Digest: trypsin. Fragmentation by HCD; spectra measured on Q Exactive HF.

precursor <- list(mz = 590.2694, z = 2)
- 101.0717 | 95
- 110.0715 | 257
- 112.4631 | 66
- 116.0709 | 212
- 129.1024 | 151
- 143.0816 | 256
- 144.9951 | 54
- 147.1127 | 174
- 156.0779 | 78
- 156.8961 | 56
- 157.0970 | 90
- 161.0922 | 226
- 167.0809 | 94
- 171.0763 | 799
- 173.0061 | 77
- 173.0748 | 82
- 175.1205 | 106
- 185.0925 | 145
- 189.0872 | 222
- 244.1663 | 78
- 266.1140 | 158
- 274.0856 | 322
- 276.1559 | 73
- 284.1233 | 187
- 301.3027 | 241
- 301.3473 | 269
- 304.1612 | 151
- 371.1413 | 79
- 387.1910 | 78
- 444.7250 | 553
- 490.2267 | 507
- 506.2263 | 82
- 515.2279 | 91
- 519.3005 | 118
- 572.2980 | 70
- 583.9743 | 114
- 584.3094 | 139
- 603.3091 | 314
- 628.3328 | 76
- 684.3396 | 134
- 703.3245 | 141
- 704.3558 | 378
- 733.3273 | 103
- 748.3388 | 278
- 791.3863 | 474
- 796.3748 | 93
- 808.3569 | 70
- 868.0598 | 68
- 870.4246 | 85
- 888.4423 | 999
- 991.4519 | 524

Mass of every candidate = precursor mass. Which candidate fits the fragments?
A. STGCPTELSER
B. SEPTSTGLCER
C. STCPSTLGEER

Choose C, STCPSTLGEER. b and y ions matched to peaks: 4 for A, 2 for B and 10 for C.

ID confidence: 99%
Annotated peaks: y1 = 175.1205, y2 = 304.1612, y4 = 490.2267, y5 = 603.3091, y6 = 704.3558, y7 = 791.3863, y8 = 888.4423, y8 2+ = 444.7250, y9 = 991.4519, b2 = 189.0872, y7-H2O 2+ = 387.1910, y8-H2O = 870.4246, b2-H2O = 171.0763, b3-H2O = 274.0856, b4-H2O = 371.1413, a2 = 161.0922, internal PS-CO = 157.0970, internal PS-H2O = 167.0809, internal PS = 185.0925